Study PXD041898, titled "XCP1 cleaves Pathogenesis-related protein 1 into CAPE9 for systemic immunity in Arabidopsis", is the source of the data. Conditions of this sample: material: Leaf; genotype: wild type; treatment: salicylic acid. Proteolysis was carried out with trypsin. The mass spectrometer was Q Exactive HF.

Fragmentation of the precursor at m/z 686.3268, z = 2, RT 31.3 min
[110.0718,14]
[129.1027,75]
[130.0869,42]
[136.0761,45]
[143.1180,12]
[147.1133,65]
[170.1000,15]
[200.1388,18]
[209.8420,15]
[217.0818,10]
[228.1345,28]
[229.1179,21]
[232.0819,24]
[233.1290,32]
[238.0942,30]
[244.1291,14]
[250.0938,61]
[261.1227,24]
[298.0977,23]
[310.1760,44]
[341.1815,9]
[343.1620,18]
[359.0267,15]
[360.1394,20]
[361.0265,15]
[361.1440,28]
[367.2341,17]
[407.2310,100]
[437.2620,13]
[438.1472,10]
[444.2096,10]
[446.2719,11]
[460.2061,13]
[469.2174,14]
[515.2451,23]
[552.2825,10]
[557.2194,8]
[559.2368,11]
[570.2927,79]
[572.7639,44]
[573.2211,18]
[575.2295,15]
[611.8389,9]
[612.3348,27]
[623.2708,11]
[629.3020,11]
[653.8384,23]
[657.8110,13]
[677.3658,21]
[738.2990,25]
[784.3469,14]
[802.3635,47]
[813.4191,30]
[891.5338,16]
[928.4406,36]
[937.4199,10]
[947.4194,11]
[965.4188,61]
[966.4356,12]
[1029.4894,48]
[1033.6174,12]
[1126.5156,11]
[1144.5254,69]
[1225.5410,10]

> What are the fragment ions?
147.1133 -> y1 +K | 310.1760 -> y2 +Y | 407.2310 -> y3 +P | 570.2927 -> y4 +Y | 813.4191 -> y6 +KD | 928.4406 -> y7 +D | 1029.4894 -> y8 +T | 515.2451 -> y8^2+ | 1144.5254 -> y9 +D | 572.7639 -> y9^2+ | 629.3020 -> y10^2+ +I | 657.8110 -> y11^2+ +G | 228.1345 -> b3 +GGI | 343.1620 -> b4 +D | 444.2096 -> b5 +T | 559.2368 -> b6 +D | 802.3635 -> b8 +KD | 965.4188 -> b9 +Y | 1225.5410 -> b11 +PY | 129.1027 -> y1-H2O | 130.0869 -> y1-NH3 | 552.2825 -> y4-H2O | 1126.5156 -> y9-H2O | 784.3469 -> b8-H2O | 947.4194 -> b9-H2O | 200.1388 -> a3 | 217.0818 -> int. DT | 229.1179 -> int. ID | 233.1290 -> int. YP-CO | 244.1291 -> int. DK | 261.1227 -> int. YP | 460.2061 -> int. DTDK | 136.0761 -> Y immonium

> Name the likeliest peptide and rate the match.
GGIDTDKDYPYK
Match probability: 0.99

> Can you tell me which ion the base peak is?
m/z 407.2310 is assigned as y3, that is, the last 3 residues (PYK), charge 1+.

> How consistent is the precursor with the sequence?
By calculation the m/z is 686.3250, which means an error of +2.6 ppm.

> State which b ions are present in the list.
b3, b4, b5, b6, b8, b9 and b11.